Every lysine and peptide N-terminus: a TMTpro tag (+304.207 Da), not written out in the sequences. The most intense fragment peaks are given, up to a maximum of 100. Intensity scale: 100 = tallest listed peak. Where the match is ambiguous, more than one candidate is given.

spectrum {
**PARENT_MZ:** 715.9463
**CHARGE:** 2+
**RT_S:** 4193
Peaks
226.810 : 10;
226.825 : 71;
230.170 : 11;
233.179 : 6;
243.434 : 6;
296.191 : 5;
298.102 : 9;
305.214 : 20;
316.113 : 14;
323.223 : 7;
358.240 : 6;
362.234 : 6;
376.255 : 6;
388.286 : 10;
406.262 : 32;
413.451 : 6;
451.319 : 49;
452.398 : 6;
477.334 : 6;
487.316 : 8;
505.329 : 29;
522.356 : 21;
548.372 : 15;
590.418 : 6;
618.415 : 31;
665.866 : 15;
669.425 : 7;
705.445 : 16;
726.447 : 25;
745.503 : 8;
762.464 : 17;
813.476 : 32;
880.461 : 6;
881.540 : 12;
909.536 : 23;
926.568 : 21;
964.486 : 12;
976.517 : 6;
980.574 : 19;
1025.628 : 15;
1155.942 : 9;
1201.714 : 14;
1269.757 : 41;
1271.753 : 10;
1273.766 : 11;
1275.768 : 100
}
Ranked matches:
  TVLSGFAK, firm
Elemental formula: C54[13C]14H113N11[15N]4O17; Calculated mass: 1429.8790 Da; Error: -0.7 ppm; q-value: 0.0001; Organism: Bdellovibrio bacteriovorus; Precursor neutral mass: 1429.878 Da; Residues whose order the peaks leave open: none
Identified fragments:
* 451.32 = y_1
* 406.26 = b_1
* 813.48 = y_5
* 618.42 = b_3
* 505.33 = b_2
* 726.45 = y_4
* 909.54 = b_6
* 522.36 = y_2
* 926.57 = y_6
* 305.21 = tag ion
* 980.57 = b_7
* 762.46 = b_5
* 705.45 = b_4
* 1025.63 = y_7
* 881.54 = a_6
* 487.32 = b_2-H2O
* 669.43 = y_3
* 477.33 = a_2
* 590.42 = a_3

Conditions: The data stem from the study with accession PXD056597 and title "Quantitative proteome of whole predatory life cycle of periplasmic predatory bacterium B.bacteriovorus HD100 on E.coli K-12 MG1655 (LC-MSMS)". Organism: Bdellovibrio bacteriovorus HD100. Sample details: strain: HD100 and K-12 MG1655; material: cell pellet; genotype: wild type; medium: Ca/HEPES buffer. Proteins were proteolysed with trypsin. The spectra were recorded on Orbitrap Fusion Lumos.